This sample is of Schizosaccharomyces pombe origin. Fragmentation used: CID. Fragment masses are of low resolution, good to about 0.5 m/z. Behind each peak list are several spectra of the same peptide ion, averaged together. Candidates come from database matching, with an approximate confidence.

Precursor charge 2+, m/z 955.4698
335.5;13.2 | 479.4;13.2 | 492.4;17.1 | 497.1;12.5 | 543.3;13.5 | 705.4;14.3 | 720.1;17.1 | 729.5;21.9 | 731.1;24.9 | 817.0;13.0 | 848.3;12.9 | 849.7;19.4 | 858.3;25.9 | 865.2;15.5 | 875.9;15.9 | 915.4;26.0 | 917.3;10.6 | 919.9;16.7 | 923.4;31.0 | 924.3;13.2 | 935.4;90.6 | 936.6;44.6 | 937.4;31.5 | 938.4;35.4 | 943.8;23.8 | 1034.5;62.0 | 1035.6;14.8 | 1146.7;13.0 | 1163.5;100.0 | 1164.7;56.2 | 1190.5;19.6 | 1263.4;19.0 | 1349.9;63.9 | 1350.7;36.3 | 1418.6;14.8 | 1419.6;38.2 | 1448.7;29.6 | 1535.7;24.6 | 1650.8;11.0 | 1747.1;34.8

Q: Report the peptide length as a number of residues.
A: Number of residues: 18.

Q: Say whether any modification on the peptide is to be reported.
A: Affirmative: oxidation on M2.

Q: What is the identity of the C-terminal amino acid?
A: That is lysine (K).

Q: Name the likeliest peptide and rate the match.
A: IM(ox)GGSVSVEVSQNNPTFK
Chance of being right: 99%
Runners-up: none close

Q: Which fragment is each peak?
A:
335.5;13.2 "?" | 479.4;13.2 "?" | 492.4;17.1 "y(4)" | 497.1;12.5 "?" | 543.3;13.5 "b(6)-18" | 705.4;14.3 "?" | 720.1;17.1 "?" | 729.5;21.9 "?" | 731.1;24.9 "?" | 817.0;13.0 "?" | 848.3;12.9 "y(7)" | 849.7;19.4 "?" | 858.3;25.9 "b(9)-18" | 865.2;15.5 "?" | 875.9;15.9 "?" | 915.4;26.0 "?" | 917.3;10.6 "y(8)-18" | 919.9;16.7 "?" | 923.4;31.0 "?" | 924.3;13.2 "?" | 935.4;90.6 "y(8)" | 936.6;44.6 "y(8) isotope" | 937.4;31.5 "?" | 938.4;35.4 "?" | 943.8;23.8 "?" | 1034.5;62.0 "y(9)" | 1035.6;14.8 "y(9) isotope" | 1146.7;13.0 "?" | 1163.5;100.0 "y(10)" | 1164.7;56.2 "y(10) isotope" | 1190.5;19.6 "b(12)" | 1263.4;19.0 "?" | 1349.9;63.9 "?" | 1350.7;36.3 "?" | 1418.6;14.8 "b(14)" | 1419.6;38.2 "?" | 1448.7;29.6 "y(13)" | 1535.7;24.6 "y(14)" | 1650.8;11.0 "?" | 1747.1;34.8 "?"

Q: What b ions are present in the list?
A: b12 and b14.

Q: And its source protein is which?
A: Peroxide stress-activated histidine kinase mak3 (mak3, O74539), residues 1994 to 2011.